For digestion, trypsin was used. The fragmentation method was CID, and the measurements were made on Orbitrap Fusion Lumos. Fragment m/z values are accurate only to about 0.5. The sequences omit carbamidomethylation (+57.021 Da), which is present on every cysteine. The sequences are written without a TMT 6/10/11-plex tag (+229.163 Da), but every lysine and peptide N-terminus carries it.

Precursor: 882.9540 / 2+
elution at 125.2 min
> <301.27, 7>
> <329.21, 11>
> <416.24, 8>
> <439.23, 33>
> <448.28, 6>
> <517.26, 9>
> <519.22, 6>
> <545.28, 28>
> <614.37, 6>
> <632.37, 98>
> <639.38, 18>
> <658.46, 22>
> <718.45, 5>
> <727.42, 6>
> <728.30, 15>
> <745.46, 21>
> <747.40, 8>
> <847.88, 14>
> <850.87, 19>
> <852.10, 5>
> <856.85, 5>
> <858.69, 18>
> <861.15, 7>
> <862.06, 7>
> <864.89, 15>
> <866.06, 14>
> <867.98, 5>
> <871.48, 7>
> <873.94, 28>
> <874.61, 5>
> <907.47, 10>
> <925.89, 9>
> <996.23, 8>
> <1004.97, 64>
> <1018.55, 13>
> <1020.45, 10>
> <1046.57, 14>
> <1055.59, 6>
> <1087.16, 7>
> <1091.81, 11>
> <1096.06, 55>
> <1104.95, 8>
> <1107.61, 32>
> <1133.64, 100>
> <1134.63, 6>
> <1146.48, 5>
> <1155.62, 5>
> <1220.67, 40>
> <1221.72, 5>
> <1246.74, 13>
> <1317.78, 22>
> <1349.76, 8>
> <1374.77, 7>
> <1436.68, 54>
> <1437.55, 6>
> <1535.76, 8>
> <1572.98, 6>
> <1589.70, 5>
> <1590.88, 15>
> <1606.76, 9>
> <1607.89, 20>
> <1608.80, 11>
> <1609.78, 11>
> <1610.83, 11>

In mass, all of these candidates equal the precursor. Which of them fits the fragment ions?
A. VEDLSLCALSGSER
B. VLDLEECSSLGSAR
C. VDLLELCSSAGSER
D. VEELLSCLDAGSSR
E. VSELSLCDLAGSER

E (VSELSLCDLAGSER). The number of matched b and y ions is 8 for A, 4 for B, 9 for C, 5 for D and 23 for E.

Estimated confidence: firm, 99%
Peak assignments:
1133.64 → b8
632.37 → y6
1436.68 → y13
1220.67 → y11
1107.61 → y10
873.94 → precursor-H2O++
545.28 → b3
1317.78 → b10
658.46 → b4
745.46 → b5
858.69 → b6
1590.88 → b13
1246.74 → b9
1018.55 → b7
329.21 → b1
907.47 → y8
1020.45 → y9
517.26 → a3
416.24 → b2
1349.76 → y12
747.40 → y7
301.27 → a1
1374.77 → b11
727.42 → b5-H2O
1134.63 → b8 iso1
614.37 → y6-H2O
448.28 → y4
519.22 → y5
1437.55 → y13 iso1
1572.98 → b13-H2O
1221.72 → y11 iso1